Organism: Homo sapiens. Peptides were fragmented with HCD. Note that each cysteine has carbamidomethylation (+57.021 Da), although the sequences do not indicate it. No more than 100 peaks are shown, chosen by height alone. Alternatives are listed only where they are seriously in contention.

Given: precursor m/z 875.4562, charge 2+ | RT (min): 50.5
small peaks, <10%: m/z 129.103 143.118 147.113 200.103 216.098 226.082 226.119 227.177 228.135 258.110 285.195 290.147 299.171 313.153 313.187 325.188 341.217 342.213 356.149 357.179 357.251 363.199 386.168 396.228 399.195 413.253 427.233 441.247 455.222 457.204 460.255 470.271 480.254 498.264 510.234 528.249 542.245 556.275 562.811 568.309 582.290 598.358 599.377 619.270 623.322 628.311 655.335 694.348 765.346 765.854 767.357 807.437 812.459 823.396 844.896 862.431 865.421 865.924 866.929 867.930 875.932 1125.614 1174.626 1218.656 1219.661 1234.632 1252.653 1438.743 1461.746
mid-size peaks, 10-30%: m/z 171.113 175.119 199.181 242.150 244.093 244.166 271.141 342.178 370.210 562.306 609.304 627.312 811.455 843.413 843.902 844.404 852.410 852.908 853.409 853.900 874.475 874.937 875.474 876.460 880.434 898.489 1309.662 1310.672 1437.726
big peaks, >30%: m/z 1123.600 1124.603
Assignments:
147.113 y1
244.166 y2
357.251 y3
599.377 y5
811.455 y7
898.489 y8
1123.600 y10
562.306 y10 2+
1252.653 y11
1309.662 y12
655.335 y12 2+
1437.726 y14
171.113 b2
242.150 b3
313.187 b4
370.210 b5
441.247 b6
498.264 b7
627.312 b8
129.103 y1-H2O
1234.632 y11-H2O
480.254 b7-H2O
609.304 b8-H2O
143.118 a2
285.195 a4
342.213 a5
413.253 a6
470.271 a7
199.181 internal LL-CO
200.103 internal AAG
216.098 internal QS
226.119 internal PQ
227.177 internal LL
258.110 internal AGE
271.141 internal AAAG
313.153 internal PQS
562.811 y10 2+ isotope
628.311 b8 isotope
812.459 y7 isotope
1124.603 y10 isotope
1125.614 y10 2nd isotope
1310.672 y12 isotope
Peptide: VAAAGAGEPQSPDELLPK (0.99)
Modifications: none | Calculated mass: 1748.8945 Da | Matched intensity: 52% | Bonds covered: 13 of 17 | Protein: Mitochondrial import receptor subunit TOM22 homolog (TOMM22, Q9NS69) | Organism: Homo sapiens | Measured neutral mass: 1748.898 Da | Residues the ladder does not order: V1-A2, P9-Q10, P12-D13, E14-L15